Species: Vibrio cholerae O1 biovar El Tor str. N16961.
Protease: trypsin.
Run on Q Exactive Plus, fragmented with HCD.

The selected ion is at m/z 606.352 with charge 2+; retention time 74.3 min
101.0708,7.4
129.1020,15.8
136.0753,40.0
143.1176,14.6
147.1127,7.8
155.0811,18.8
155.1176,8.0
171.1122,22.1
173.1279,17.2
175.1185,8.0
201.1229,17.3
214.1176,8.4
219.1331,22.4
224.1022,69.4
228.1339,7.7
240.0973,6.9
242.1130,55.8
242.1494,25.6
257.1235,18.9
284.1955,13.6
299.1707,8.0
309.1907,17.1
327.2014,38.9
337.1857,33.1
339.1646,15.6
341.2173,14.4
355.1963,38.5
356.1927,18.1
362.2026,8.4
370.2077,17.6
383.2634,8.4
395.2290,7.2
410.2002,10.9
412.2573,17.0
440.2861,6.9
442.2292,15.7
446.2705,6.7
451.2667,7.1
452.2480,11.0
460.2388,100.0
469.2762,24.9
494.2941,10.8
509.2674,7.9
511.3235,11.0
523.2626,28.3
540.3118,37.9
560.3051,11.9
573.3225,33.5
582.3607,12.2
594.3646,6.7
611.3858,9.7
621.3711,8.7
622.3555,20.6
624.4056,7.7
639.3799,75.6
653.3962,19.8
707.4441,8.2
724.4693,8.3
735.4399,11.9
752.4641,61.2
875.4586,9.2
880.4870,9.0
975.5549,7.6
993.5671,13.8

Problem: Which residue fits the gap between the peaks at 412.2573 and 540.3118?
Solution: Observed difference: 128.0545. Matching residue: glutamine (Q). Residue mass: 128.0586.

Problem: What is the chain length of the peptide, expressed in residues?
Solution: It has 12 residues.

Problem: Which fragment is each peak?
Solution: 219.13 (y2), 460.24 (y5), 573.32 (y6), 171.11 (b2), 284.20 (b3), 412.26 (b4), 540.31 (b5), 639.38 (b6), 752.46 (b7), 993.57 (b10), 201.12 (y2-H2O), 442.23 (y5-H2O), 395.23 (b4-NH3), 621.37 (b6-H2O), 622.36 (b6-NH3), 735.44 (b7-NH3), 975.55 (b10-H2O), 143.12 (a2), 611.39 (a6), 724.47 (a7), 224.10 (internal-PGS-H2O), 242.11 (internal-PGS), 341.22 (internal-VIQ), 355.20 (internal-LPGS), 356.19 (internal-QQV), 370.21 (internal-IQQ), 469.28 (internal-VIQQ), 101.07 (imm. Q)

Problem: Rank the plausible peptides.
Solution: AVIQQVLPGSIS
Chance of being right: 0.99

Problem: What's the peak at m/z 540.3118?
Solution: The signal at m/z 540.3118 corresponds to b5, namely the first 5 residues (AVIQQ), charge 1+.

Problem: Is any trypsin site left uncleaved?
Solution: Missed sites: 0.